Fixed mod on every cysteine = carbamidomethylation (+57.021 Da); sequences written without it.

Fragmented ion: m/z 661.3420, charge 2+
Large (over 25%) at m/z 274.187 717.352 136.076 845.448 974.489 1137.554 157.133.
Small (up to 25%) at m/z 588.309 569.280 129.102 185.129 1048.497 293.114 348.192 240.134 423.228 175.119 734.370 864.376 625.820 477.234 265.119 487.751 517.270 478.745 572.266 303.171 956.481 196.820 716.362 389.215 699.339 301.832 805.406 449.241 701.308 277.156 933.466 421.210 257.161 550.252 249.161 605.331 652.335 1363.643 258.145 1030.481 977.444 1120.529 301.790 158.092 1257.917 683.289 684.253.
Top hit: ALYEKEAQDVR 99%
Modified residues: none
Bond coverage: 10 of 10
Source protein: EDE1 protein (SMACR_08160, A0A8S8ZCT8)
Position in protein: 587-597
Taxon: Sordaria macrospora
Interpreted peaks: 136.076 = immonium Y; 157.133 = a2; 158.092 = y1-NH3; 175.119 = y1; 185.129 = b2; 240.134 = int EK-H2O; 249.161 = int LY-CO; 257.161 = y2-NH3; 258.145 = int EK; 265.119 = int YE-CO; 274.187 = y2; 277.156 = int LY; 293.114 = int YE; 303.171 = b5++; 348.192 = b3; 389.215 = y3; 421.210 = int YEK; 423.228 = y7++; 449.241 = a4; 477.234 = b4; 478.745 = y8-H2O++; 487.751 = y8++; 517.270 = y4; 550.252 = int YEKE; 569.280 = y9++; 588.309 = y5; 605.331 = b5; 625.820 = y10++; 652.335 = precursor-H2O++; 699.339 = y6-H2O; 716.362 = b6-H2O; 717.352 = y6; 734.370 = b6; 805.406 = b7; 845.448 = y7; 933.466 = b8; 956.481 = y8-H2O; 974.489 = y8; 1030.481 = b9-H2O; 1048.497 = b9; 1120.529 = y9-NH3; 1137.554 = y9

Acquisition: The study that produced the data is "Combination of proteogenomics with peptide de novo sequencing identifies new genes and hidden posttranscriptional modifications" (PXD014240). Source organism: Sordaria macrospora. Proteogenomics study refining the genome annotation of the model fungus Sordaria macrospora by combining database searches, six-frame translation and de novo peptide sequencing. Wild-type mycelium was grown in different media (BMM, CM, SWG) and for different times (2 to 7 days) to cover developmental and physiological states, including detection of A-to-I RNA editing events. Experimental condition: strain: R19027 (wild type); genotype: wild type; genome: PRJNA391581; material: mycelium; time: 7 days; medium: BMM liquid medium; method: trypsin digestion, pH 8. Protease: trypsin.